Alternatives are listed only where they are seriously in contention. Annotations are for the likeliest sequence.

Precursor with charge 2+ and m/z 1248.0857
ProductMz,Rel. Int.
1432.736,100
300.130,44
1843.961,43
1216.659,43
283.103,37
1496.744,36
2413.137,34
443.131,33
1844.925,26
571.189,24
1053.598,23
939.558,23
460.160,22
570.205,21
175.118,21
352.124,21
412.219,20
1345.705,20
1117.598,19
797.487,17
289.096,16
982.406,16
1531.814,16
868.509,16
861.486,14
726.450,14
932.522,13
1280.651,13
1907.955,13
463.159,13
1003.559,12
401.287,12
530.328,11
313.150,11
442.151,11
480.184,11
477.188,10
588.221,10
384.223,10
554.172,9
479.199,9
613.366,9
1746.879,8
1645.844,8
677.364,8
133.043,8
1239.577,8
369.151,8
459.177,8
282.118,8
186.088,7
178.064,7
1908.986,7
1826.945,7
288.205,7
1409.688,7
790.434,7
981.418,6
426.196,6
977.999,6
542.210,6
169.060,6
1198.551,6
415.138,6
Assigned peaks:
ion	m/z
Imm-C(cam)	133.043
b2-NH3	169.060
y1	175.118
b2	186.088
b3-H2O	282.118
b3-NH3	283.103
y2	288.205
internal-C(cam)Q	289.096
b3	300.130
internal-PTN	313.150
y3	401.287
internal-PTNV	412.219
b4-H2O	442.151
b4-NH3	443.131
b4	460.160
y4	530.328
b5-H2O	570.205
b5-NH3	571.189
b5	588.221
y5-CH4SO	613.366
y5	677.364
y6-CH4SO	726.450
y7-CH4SO	797.487
y7	861.486
y8	932.522
y9-CH4SO	939.558
b9-H2O	981.418
b9-NH3	982.406
y9	1003.559
y10-CH4SO	1053.598
y10	1117.598
y11-CH4SO	1216.659
parent-NH3++	1239.577
y11	1280.651
y12-CH4SO	1345.705
y13-CH4SO	1432.736
y13	1496.744
y14-CH4SO	1531.814
y15-CH4SO	1645.844
y17-CH4SO	1843.961
y17	1907.955
Rank 1: QGNC(cam)QPTNVSEYNAAALM(ox)ELLR
Conf.: confident, 99%
Lower-ranked matches: n/a
Calculated monoisotopic mass: 2494.1581 Da | Precursor error: -0.5 ppm | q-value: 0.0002 | Neutral mass: 2494.157 Da | Residues the ladder does not order: Q1-G2, P6-V9, S10-E11, A16-L17

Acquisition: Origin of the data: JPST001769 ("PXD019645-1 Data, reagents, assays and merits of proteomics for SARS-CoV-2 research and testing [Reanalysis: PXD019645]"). The data also served to build spectral libraries for DIA and PRM assays of SARS-CoV-2 proteins. The sample was digested using trypsin. Instrument of acquisition: Orbitrap Fusion Lumos.